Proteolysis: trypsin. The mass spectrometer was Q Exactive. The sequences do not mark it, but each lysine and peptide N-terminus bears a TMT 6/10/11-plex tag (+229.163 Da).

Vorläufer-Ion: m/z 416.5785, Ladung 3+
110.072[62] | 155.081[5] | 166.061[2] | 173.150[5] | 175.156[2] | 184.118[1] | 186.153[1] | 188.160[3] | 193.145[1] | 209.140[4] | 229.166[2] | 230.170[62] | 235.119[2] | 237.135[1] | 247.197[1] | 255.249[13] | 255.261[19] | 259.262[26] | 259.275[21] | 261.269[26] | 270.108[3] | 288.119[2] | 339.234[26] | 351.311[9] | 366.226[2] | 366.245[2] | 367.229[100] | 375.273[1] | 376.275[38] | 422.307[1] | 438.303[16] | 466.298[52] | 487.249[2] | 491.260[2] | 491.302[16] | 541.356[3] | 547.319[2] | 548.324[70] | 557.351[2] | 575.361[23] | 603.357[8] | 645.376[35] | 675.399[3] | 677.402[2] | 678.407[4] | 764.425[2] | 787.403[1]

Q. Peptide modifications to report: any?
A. No, none to report.

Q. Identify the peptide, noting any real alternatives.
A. HVHPGDK
ID confidence: strong

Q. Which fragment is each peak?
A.
376.28,y1
491.30,y2
548.32,y3
645.38,y4
367.23,b1
184.12,b1²⁺
466.30,b2
603.36,b3
764.43,y5-H2O
339.23,a1
438.30,a2
575.36,a3
155.08,internal PG
209.14,internal VH-CO
235.12,internal HP
237.14,internal VH
270.11,internal PGD
110.07,immonium H
230.17,tag ion